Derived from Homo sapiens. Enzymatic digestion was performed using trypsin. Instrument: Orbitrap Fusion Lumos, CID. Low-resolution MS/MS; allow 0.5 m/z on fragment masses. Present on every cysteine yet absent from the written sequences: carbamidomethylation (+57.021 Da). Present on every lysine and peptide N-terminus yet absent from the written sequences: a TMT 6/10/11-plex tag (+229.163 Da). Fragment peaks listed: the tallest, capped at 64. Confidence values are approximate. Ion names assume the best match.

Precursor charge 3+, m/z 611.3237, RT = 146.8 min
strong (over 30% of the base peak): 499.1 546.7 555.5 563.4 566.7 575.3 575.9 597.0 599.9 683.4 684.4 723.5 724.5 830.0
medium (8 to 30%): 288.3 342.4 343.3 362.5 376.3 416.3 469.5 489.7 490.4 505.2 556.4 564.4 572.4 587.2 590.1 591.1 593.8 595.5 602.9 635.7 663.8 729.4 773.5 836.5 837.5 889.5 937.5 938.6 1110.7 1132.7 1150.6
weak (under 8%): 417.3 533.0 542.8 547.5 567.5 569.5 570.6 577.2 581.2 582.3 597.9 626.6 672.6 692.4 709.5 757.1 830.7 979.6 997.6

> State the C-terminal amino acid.
Arginine, R.

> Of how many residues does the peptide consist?
The peptide is 13 residues long.

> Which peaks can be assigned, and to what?
683.4 → b4
723.5 → y5
499.1 → b7++
555.5 → b8++
575.3 → y9++
563.4 → y4
564.4 → y4 isotope
416.3 → y3
343.3 → b1
635.7 → b9++
288.3 → y2
836.5 → y6
362.5 → y5++
342.4 → b4++
469.5 → y7++
937.5 → y7
626.6 → b9-H2O++
417.3 → y3 isotope
979.6 → b7-NH3

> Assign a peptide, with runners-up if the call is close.
IPDQPDTLCFQIR (very strong, 99%)

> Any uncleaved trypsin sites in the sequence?
It has none.

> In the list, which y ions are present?
y2, y3, y4, y5, y6, y7 and y9.

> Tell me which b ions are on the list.
b1, b4, b7, b8 and b9.

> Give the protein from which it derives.
Phosphatidylinositol 3,4,5-trisphosphate-dependent Rac exchanger 1 protein (PREX1, Q8TCU6), residues 712 to 724.